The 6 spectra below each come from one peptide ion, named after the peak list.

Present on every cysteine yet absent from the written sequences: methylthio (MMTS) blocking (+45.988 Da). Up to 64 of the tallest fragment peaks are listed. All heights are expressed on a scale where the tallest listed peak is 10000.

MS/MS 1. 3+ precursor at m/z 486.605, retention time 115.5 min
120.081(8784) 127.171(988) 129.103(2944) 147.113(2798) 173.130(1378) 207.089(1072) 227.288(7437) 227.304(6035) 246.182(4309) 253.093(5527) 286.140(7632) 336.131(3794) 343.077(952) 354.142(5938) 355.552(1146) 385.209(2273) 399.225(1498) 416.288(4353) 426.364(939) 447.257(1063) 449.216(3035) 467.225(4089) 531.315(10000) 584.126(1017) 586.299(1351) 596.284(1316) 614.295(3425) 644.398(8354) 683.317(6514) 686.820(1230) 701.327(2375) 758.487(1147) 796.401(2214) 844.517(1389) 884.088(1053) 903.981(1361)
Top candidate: DHTIFSLIDGLVK - 99%
Cleavages seen: 10 of 12
Residues whose order the peaks leave open: D1-H2, G10-L11
Annotated peaks: imm F (120.081), y1-H2O (129.103), y1 (147.113), y2 (246.182), b2 (253.093), internal IDG (286.140), b3-H2O (336.131), b3 (354.142), internal DGLV (385.209), internal LIDG (399.225), y4 (416.288), b4-H2O (449.216), b4 (467.225), y5 (531.315), a5 (586.299), b5-H2O (596.284), b5 (614.295), y6 (644.398), b6-H2O (683.317), b6 (701.327), b7-H2O (796.401), y8 (844.517)

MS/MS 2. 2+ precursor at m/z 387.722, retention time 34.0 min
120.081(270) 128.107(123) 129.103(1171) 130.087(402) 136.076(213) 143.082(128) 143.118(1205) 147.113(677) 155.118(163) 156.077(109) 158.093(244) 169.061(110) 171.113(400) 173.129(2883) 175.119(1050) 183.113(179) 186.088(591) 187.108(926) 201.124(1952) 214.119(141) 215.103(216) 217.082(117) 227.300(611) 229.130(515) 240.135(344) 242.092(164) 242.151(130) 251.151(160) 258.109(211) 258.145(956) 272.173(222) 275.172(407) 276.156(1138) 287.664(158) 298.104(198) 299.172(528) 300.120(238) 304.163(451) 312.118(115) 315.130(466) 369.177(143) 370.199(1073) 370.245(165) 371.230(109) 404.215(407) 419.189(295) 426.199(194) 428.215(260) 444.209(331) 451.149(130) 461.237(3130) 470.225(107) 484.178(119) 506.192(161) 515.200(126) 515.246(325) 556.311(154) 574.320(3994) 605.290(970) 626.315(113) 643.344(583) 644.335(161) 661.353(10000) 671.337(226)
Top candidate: ISLGQEK - 99%
Cleavages seen: 6 of 6
Residues whose order the peaks leave open: none
Annotated peaks: y1-H2O (129.103), y1-NH3 (130.087), internal LG-CO (143.118), y1 (147.113), internal GQ-CO (158.093), internal LG (171.113), a2 (173.129), b2-H2O (183.113), internal GQ (186.088), b2 (201.124), internal QE (258.109), y2-H2O (258.145), y2 (276.156), y5²⁺ (287.664), internal LGQ (299.172), internal GQE (315.130), b4 (371.230), y3 (404.215), internal LGQE (428.215), y4-NH3 (444.209), y4 (461.237), y5-H2O (556.311), y5 (574.320), y6-H2O (643.344), y6 (661.353)

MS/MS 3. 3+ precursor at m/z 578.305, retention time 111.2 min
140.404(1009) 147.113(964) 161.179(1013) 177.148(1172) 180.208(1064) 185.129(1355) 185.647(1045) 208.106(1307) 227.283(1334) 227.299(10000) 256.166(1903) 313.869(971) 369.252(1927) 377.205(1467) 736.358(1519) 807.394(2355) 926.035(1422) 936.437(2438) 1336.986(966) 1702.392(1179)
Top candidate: IAAILSDIEAEMVTEK - 99%
Cleavages seen: 8 of 15
Organism: Arabidopsis thaliana
Residues whose order the peaks leave open: I1-A2, L5-I8, E11-V13, T14-E15
Annotated peaks: y1 (147.113), b2 (185.129), b3 (256.166), b4 (369.252), y3 (377.205), y6 (736.358), y7 (807.394), y8 (936.437)

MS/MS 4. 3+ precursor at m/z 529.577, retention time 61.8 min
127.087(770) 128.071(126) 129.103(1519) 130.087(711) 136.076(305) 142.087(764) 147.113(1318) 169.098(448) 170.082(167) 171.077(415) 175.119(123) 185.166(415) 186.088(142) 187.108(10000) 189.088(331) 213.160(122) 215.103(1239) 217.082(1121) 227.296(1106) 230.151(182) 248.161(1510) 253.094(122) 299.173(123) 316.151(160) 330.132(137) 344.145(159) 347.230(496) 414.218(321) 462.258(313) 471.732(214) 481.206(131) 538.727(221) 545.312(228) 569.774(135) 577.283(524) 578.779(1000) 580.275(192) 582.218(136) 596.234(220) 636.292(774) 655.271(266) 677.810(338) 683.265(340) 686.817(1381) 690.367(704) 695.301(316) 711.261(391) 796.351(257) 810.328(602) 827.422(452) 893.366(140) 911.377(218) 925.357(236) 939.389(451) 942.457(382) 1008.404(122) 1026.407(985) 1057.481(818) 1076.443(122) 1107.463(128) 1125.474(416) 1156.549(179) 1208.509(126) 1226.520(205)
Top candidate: DVTDVDDHLDDVTK - 99%
Cleavages seen: 12 of 13
Residues whose order the peaks leave open: D1-V2
Annotated peaks: y1-H2O (129.103), y1-NH3 (130.087), y1 (147.113), a2 (187.108), internal TD-CO (189.088), b2 (215.103), internal TD (217.082), y2-H2O (230.151), y2 (248.161), internal DH (253.094), b3 (316.151), internal DVD (330.132), internal LDD (344.145), y3 (347.230), y7²⁺ (414.218), y4 (462.258), y8²⁺ (471.732), internal DDHL (481.206), y10-H2O²⁺ (569.774), y5 (577.283), y10²⁺ (578.779), y11²⁺ (636.292), y12-H2O²⁺ (677.810), y12²⁺ (686.817), y6 (690.367), y7 (827.422), y8 (942.457), y9 (1057.481), b10-H2O (1107.463), b10 (1125.474), y10 (1156.549)

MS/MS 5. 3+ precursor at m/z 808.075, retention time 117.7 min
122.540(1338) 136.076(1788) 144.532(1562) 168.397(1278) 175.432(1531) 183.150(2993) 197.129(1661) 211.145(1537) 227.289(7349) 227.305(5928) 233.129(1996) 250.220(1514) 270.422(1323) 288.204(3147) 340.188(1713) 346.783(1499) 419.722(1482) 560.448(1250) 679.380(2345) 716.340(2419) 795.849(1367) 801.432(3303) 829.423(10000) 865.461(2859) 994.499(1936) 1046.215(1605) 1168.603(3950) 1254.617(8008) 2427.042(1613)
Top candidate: RIEEMGLPIEPYEWYLDLR - 90%
Cleavages seen: 7 of 18
Residues whose order the peaks leave open: R1-G6, P8-E10, P11-Y12, Y15-D17, L18-R19
Annotated peaks: imm Y (136.076), internal LP-CO (183.150), internal LP (211.145), y2 (288.204), y5²⁺ (340.188), y5 (679.380), b6 (716.340), a7 (801.432), b7 (829.423), y6 (865.461), y7 (994.499), b10 (1168.603), y9 (1254.617)

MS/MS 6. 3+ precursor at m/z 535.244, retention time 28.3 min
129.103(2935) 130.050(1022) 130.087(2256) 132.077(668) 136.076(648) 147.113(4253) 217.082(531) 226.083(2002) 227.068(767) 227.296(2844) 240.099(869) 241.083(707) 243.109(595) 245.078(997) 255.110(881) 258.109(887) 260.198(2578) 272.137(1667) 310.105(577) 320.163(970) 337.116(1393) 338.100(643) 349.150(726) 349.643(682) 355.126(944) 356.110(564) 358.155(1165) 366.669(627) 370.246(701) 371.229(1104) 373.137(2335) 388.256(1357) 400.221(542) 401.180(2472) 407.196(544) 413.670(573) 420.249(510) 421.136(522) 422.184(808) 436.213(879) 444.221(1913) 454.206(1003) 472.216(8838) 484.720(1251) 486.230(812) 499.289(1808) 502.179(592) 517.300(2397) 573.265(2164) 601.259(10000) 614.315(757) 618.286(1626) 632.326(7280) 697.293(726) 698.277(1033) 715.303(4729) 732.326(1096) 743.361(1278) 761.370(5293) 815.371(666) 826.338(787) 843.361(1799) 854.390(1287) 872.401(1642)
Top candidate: DREAENQEDEQIK - 99%
Cleavages seen: 11 of 12
Residues whose order the peaks leave open: D1-R2
Annotated peaks: y1-H2O (129.103), y1-NH3 (130.087), y1 (147.113), internal ED-CO (217.082), internal ED-H2O (227.068), internal QE-H2O (240.099), internal NQ (243.109), internal ED (245.078), b2-NH3 (255.110), internal QE (258.109), y2 (260.198), b2 (272.137), b6-H2O²⁺ (349.150), b6-NH3²⁺ (349.643), internal QED-H2O (355.126), b6²⁺ (358.155), y3-H2O (370.246), y3-NH3 (371.229), internal QED (373.137), y3 (388.256), b3 (401.180), b7-NH3²⁺ (413.670), b7²⁺ (422.184), y7-H2O²⁺ (436.213), a4 (444.221), b4-H2O (454.206), b4 (472.216), internal REAE (486.230), y4-H2O (499.289), internal QEDE (502.179), y4 (517.300), a5 (573.265), b5 (601.259), y5-H2O (614.315), y5 (632.326), b6-H2O (697.293), b6-NH3 (698.277), b6 (715.303), y6-H2O (743.361), y6 (761.370), a7 (815.371), b7-NH3 (826.338), b7 (843.361), y7-NH3 (872.401)

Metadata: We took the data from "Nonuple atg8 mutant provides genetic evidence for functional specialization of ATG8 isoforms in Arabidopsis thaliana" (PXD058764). The sample comes from Arabidopsis thaliana. Sample details: strain: Col-0; material: seedlings, 7-day-old; extract: streptavidin pull-down of biotinylated proteins, on-bead trypsin digest. Digestion enzyme: trypsin. The peptide ions were fragmented by HCD; the mass spectrometer was Orbitrap Exploris 480.